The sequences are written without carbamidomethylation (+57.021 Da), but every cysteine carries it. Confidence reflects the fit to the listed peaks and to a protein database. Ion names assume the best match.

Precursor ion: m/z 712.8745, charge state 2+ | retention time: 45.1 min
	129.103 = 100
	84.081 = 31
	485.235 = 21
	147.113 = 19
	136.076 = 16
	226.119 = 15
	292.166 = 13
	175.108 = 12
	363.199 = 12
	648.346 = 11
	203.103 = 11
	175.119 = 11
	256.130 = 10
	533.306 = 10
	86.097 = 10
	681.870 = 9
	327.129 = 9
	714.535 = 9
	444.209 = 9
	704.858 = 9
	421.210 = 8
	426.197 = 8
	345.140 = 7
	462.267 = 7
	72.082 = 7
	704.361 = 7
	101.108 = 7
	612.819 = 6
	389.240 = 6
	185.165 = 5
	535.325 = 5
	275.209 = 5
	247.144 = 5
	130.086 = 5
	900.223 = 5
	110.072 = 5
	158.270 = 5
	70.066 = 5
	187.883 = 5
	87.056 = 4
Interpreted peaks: immonium K-17 84.081, immonium Y 136.076, b2 292.166, y3 363.199, y1 175.119, y5 533.306, immonium L/I 86.097, precursor-17^2+ isotope 704.858, b3 421.210, y4 462.267, immonium V 72.082, precursor-17^2+ 704.361, a1 101.108
What it could be:
* KYEETLQAVTSR	99%
PTMs: none | Calculated mass: 1423.7307 Da | Matched intensity: 32% | Backbone bonds with an ion: 6 of 11 | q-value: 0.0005 | Protein: aldehyde dehydrogenase (NAD(+)) (CNAG_00735, J9VME7) | Species: Cryptococcus neoformans

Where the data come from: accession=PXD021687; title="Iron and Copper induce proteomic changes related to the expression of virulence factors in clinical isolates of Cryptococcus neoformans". Sample species: Cryptococcus neoformans VNI. Sample conditions: strain: clinical isolate 2807 (VNI); material: cytoplasmic protein extract of yeast cells; medium: minimal medium. Protein digestion was performed with trypsin. The instrument used was Q Exactive HF.